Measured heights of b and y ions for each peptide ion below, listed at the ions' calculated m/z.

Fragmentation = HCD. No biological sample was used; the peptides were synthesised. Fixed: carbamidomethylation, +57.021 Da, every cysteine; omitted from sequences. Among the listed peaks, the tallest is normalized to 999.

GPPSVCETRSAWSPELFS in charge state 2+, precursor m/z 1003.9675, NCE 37
155.0815 999 b2
252.1343 138 b3
253.1183 329 y2
339.1663 247 b4
438.2347 87 b5
592.2977 233 y5
1142.5259 108 b11
1280.6270 105 y11
1328.6052 315 b12
1415.6372 320 b13
1569.7002 131 y13
1852.8534 91 y16

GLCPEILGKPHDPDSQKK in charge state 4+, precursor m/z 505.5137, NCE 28
147.1128 107 y1
171.1128 142 b2
331.1435 107 b3
351.6927 141 y6^2+
450.5772 24 y12^3+
484.7653 192 b9^2+
563.6370 846 y15^3+
590.3094 32 y10^2+
601.8212 36 b11^2+
616.9806 999 y16^3+
618.8202 135 y11^2+
654.6753 41 y17^3+
659.3347 31 b12^2+
675.3622 137 y12^2+
702.3781 106 y6
731.9042 70 y13^2+
796.4255 68 y14^2+
844.9520 26 y15^2+
968.5234 30 b9

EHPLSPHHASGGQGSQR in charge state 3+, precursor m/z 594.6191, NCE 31
267.1088 488 b2
492.7339 81 y10^2+
561.2634 59 y11^2+
609.7898 218 y12^2+
653.3058 53 y13^2+
709.8478 45 y14^2+
758.3742 999 y15^2+
776.3646 126 y8
847.4017 63 y9
984.4606 78 y10

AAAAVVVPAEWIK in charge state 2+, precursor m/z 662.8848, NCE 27
143.0815 135 b2
147.1128 24 y1
214.1186 429 b3
260.1969 21 y2
285.1557 671 b4
372.2080 18 y6^2+
384.2242 535 b5
421.7422 15 y7^2+
446.2762 61 y3
483.2926 338 b6
520.8106 8 y9^2+
575.3188 21 y4
582.3610 77 b7
646.3559 17 y5
743.4086 873 y6
842.4771 597 y7
941.5455 999 y8
1040.6139 369 y9
1065.5728 3 b11
1111.6510 110 y10
1178.6569 2 b12
1182.6881 30 y11

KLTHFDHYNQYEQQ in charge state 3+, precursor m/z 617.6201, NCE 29
147.0764 893 y1
242.1863 34 b2
275.1350 107 y2
343.2340 35 b3
440.2272 35 b7^2+
480.2929 34 b4
521.7589 44 b8^2+
578.7803 261 b9^2+
627.3613 35 b5
642.8096 999 b10^2+
724.3413 559 b11^2+
742.3882 104 b6
788.8626 730 b12^2+
852.8919 327 b13^2+
879.4471 82 b7
1042.5105 59 b8
1156.5535 54 b9
1284.6119 34 b10

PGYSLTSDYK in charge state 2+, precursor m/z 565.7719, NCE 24
147.1128 168 y1
155.0815 434 b2
310.1761 999 y2
318.1448 261 b3
405.1768 115 b4
425.2031 39 y3
488.7347 31 y8^2+
512.2351 96 y4
518.2609 127 b5
613.2828 285 y5
619.3086 39 b6
726.3668 225 y6
813.3989 411 y7
821.3676 592 b8
976.4622 331 y8
984.4309 53 b9
1033.4836 521 y9

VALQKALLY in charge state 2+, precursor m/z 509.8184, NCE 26
171.1128 615 b2
182.0812 999 y1
284.1969 163 b3
295.1652 402 y2
362.7394 36 b7^2+
368.2236 31 y6^2+
412.2554 84 b4
419.2815 114 b8^2+
424.7657 538 y7^2+
460.2842 44 y8^2+
607.3813 230 y5
611.3875 119 b6
724.4716 696 b7
735.4399 417 y6
837.5557 774 b8
848.5240 781 y7
919.5612 321 y8

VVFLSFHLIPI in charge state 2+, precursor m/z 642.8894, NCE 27
199.1441 123 b2
229.1547 999 y2
346.2125 51 b3
459.2966 8 b4
472.2737 14 b8^2+
546.3286 8 b5
592.3817 8 y5
693.3970 8 b6
739.4501 9 y6
826.4822 18 y7
830.4559 77 b7
939.5662 24 y8
943.5400 262 b8
1056.6240 518 b9
1086.6346 82 y9

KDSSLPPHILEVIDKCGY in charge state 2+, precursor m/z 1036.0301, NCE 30
182.0812 184 y1
244.1292 321 b2
399.1333 354 y3
527.2283 518 y4
531.2773 999 b5
609.3299 237 b11^2+
628.3301 118 b6
642.2552 286 y5
658.8641 170 b12^2+
755.3392 246 y6
770.8951 486 y13^2+
772.9196 140 b14^2+
836.9670 222 b15^2+
854.4077 451 y7
862.4418 342 b8
914.4691 316 y16^2+
916.9824 458 b16^2+
945.4931 429 b17^2+
975.5258 272 b9
1096.5343 227 y9
1217.6525 154 b11
1316.7208 184 b12
1540.7828 233 y13

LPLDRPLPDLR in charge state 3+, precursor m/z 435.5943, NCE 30
175.1190 60 y1
211.1441 56 b2
250.6450 27 y4^2+
288.2030 999 y2
346.7081 51 b6^2+
403.2299 8 y3
433.7640 77 y7^2+
491.2774 176 y8^2+
500.2827 72 y4
547.8195 468 y9^2+
595.3562 13 b5
596.3458 595 y10^2+
692.4090 42 b6
710.4196 62 y6
1017.5728 6 b9

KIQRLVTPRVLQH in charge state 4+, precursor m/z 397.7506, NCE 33
156.0768 999 y1
263.6766 7 b4^2+
284.1353 16 y2
320.2187 3 b5^2+
364.9048 14 b9^3+
369.7529 6 b6^2+
375.2245 43 y6^2+
397.2194 23 y3
406.9192 7 y10^3+
420.2767 8 b7^2+
425.7483 44 y7^2+
435.6223 22 b11^3+
449.6053 228 y11^3+
468.8031 14 b8^2+
475.2825 27 y8^2+
487.3000 665 y12^3+
546.8536 14 b9^2+
609.8751 6 y10^2+
673.9044 12 y11^2+
749.4417 20 y6
850.4894 11 y7
949.5578 3 y8
1062.6418 4 y9

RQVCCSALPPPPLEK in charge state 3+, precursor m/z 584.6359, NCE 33
147.1128 150 y1
272.6367 101 b4^2+
276.1554 19 y2
292.1761 42 y5^2+
340.7025 148 y6^2+
352.6520 17 b5^2+
384.2354 68 b3
389.2289 574 y7^2+
396.1680 50 b6^2+
431.6866 20 b7^2+
486.2922 86 y4
488.2286 19 b8^2+
544.2661 74 b4
583.3450 430 y5
680.3978 411 y6
704.2967 34 b5
777.4505 999 y7
791.3287 112 b6
862.3658 736 b7
890.5346 51 y8
975.4499 306 b8

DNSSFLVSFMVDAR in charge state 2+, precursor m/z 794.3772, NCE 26
175.1190 106 y1
230.0771 144 b2
246.1561 205 y2
317.1092 50 b3
361.1830 105 y3
460.2514 94 y4
591.2919 184 y5
664.2937 150 b6
738.3604 224 y6
825.3923 999 y7
924.4608 646 y8
1037.5448 493 y9
1184.6133 268 y10
1271.6453 104 y11
1358.6772 34 y12